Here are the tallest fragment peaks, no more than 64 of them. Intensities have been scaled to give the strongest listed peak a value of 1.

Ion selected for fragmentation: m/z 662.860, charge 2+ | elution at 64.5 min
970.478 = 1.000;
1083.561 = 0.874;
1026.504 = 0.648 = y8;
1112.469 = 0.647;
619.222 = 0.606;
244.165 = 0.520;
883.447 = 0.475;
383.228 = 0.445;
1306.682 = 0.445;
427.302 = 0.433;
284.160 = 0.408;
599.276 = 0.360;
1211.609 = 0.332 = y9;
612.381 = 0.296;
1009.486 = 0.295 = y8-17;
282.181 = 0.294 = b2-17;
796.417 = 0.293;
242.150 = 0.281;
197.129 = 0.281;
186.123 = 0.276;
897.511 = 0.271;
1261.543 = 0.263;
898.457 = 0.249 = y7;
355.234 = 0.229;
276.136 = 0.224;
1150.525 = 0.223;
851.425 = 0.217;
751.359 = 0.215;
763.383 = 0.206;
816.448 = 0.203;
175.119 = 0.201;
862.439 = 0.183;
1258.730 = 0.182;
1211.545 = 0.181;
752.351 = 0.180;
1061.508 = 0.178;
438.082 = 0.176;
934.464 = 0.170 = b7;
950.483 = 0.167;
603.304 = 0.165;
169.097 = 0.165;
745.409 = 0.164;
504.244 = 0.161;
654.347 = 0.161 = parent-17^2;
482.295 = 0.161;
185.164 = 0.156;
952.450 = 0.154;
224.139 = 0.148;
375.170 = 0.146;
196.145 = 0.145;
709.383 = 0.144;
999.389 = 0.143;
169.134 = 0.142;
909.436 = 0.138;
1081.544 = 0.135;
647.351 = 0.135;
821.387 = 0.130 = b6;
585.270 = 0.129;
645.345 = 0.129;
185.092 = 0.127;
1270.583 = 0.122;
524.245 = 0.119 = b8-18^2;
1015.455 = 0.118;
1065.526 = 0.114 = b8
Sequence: LK[Carbamidomethyl]QFC[Carbamidomethyl]SLMLK
Assignment confidence: 0.40
Observed mass: 1323.705 Da

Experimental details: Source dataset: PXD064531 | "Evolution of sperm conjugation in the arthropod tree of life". Sample conditions: organism: Cuerna striata; material: spermatostyles (pooled from several males); extract: SDS-PAGE gel slice, in-gel tryptic digest; fraction: gel slice 3. Proteins were cut into peptides with trypsin. The measurements were made on Orbitrap Fusion Lumos.